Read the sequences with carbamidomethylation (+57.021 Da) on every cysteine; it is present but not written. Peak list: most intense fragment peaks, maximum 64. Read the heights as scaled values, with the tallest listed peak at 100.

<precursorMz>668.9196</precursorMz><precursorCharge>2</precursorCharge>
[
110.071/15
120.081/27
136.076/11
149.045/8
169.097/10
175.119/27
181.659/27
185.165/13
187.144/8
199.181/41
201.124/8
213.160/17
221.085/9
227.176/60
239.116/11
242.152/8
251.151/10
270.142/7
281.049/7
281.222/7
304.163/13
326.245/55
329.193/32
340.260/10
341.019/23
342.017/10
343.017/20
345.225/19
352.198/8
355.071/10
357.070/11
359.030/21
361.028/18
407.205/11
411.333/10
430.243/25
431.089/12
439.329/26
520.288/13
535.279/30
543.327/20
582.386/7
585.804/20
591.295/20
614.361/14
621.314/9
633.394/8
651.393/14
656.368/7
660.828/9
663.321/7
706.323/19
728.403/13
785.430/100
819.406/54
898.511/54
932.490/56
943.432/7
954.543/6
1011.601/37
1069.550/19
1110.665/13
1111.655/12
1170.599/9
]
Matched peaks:
| m/z | ion |
|---|---|
| 175.119 | y1 |
| 329.193 | y3 |
| 430.243 | y4 |
| 543.327 | y5 |
| 614.361 | y6 |
| 728.403 | y7 |
| 785.430 | y8 |
| 898.511 | y9 |
| 1011.601 | y10 |
| 1110.665 | y11 |
| 227.176 | b2 |
| 326.245 | b3 |
| 439.329 | b4 |
| 199.181 | a2 |
| 411.333 | a4 |
| 185.165 | LV-28 internal |
| 213.160 | LV internal |
First choice: LLVLLGNALTPGR
Match confidence: 99%
Monoisotopic mass: 1335.8238 Da
Error: +0.6 ppm
Backbone bonds with an ion: 10 of 12
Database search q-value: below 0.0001
Taxon: Mycobacterium tuberculosis

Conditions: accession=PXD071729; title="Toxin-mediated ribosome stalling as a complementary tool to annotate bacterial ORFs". Organism: Mycobacterium tuberculosis H37Rv. Proteolysis: trypsin. Recorded on Orbitrap Eclipse.